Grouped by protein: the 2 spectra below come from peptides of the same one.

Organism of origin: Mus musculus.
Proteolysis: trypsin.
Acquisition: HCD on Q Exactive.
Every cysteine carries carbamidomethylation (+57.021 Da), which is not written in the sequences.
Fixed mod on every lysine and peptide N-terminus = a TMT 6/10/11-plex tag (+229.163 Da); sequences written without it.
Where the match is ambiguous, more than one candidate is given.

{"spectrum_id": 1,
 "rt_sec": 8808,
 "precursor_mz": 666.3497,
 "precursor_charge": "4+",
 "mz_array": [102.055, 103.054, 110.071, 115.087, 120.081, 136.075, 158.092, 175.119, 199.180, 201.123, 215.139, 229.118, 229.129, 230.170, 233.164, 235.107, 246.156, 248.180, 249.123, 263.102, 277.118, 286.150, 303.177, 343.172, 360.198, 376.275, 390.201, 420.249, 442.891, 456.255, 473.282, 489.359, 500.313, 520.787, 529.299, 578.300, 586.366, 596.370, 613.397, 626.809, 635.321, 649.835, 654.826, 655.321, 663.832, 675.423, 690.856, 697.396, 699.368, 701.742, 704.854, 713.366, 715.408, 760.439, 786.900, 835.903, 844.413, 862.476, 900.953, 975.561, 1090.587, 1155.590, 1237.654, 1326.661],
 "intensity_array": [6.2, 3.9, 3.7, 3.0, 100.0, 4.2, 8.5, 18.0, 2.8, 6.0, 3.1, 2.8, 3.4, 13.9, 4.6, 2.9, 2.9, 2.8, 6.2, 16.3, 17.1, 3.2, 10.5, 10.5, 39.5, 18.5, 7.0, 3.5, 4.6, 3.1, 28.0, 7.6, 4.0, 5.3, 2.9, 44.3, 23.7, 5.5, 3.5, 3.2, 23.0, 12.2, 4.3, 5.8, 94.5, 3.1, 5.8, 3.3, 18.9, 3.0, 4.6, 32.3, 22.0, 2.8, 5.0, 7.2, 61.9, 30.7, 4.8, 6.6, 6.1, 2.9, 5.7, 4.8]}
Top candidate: NRIPESGGDNGVFDIFELIGGAR 0.99
Interpreted peaks: 102.055 is immonium E | 120.081 is immonium F | 158.092 is y(1)-17 | 175.119 is y(1) | 201.123 is int. DI-28 | 229.118 is int. DI | 229.129 is y(2)-17 | 230.170 is tag ion | 235.107 is int. FD-28 | 246.156 is y(2) | 249.123 is int. FE-28 | 263.102 is int. FD | 277.118 is int. FE | 286.150 is y(3)-17 | 303.177 is y(3) | 343.172 is y(4)-17 | 360.198 is y(4) | 390.201 is int. IFE | 420.249 is b(5)^2 | 456.255 is y(5)-17 | 473.282 is y(5) | 500.313 is b(2) | 520.787 is b(8)^2 | 578.300 is b(9)^2 | 586.366 is y(6) | 596.370 is b(3)-17 | 613.397 is b(3) | 626.809 is b(10)-17^2 | 635.321 is b(10)^2 | 654.826 is b(11)-18^2 | 655.321 is b(11)-17^2 | 663.832 is b(11)^2 | 697.396 is y(7)-18 | 704.854 is b(12)-17^2 | 713.366 is b(12)^2 | 715.408 is y(7) | 786.900 is b(13)^2 | 835.903 is b(14)-17^2 | 844.413 is b(14)^2 | 862.476 is y(8) | 900.953 is b(15)^2 | 975.561 is y(9) | 1090.587 is y(10) | 1155.590 is b(9) | 1237.654 is y(11) | 1326.661 is b(11)

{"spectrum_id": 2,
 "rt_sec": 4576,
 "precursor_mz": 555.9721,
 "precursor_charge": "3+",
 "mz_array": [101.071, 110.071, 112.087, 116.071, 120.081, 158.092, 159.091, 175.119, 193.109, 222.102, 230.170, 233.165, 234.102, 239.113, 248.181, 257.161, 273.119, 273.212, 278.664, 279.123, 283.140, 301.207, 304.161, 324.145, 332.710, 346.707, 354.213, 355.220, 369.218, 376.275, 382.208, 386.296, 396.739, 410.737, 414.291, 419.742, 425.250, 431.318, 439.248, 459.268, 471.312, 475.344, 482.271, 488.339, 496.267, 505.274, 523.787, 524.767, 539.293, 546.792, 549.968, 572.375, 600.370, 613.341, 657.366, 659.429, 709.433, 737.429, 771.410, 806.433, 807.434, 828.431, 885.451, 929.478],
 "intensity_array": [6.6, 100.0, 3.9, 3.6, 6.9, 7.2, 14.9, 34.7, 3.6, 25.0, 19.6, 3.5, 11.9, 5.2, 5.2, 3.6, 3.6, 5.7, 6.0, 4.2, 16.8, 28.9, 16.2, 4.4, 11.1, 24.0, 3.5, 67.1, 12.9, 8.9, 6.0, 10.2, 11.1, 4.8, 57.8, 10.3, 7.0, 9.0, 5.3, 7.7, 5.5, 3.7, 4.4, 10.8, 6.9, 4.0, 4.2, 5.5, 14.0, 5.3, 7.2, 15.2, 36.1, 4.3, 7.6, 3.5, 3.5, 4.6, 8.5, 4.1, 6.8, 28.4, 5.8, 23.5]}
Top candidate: ALWHTGNTPGQVR 0.99
Interpreted peaks: 101.071 is immonium Q | 110.071 is immonium H | 112.087 is immonium R-17 | 158.092 is y(1)-17 | 159.091 is immonium W | 175.119 is y(1) | 230.170 is tag ion | 239.113 is int. HT | 257.161 is y(2)-17 | 273.119 is int. TGN | 273.212 is a(1) | 278.664 is y(5)^2 | 283.140 is int. PGQ | 301.207 is b(1) | 324.145 is int. WH | 369.218 is b(4)^2 | 382.208 is int. PGQV | 386.296 is a(2) | 410.737 is b(5)-18^2 | 414.291 is b(2) | 419.742 is b(5)^2 | 439.248 is b(6)-18^2 | 459.268 is y(4) | 496.267 is b(7)-18^2 | 505.274 is b(7)^2 | 524.767 is y(10)-18^2 | 539.293 is y(5)-17 | 546.792 is b(8)-18^2 | 549.968 is prec-18^3 | 572.375 is a(3) | 600.370 is b(3) | 657.366 is y(6) | 709.433 is a(4) | 737.429 is b(4) | 771.410 is y(7) | 828.431 is y(8) | 929.478 is y(9)

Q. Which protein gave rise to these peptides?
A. Thrombospondin-1 (Thbs1, P35441).

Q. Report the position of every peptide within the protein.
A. NRIPESGGDNGVFDIFELIGGAR (19-41), ALWHTGNTPGQVR (1079-1091).

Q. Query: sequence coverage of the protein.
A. The coverage comes to 36 of 1170 residues, or 3%.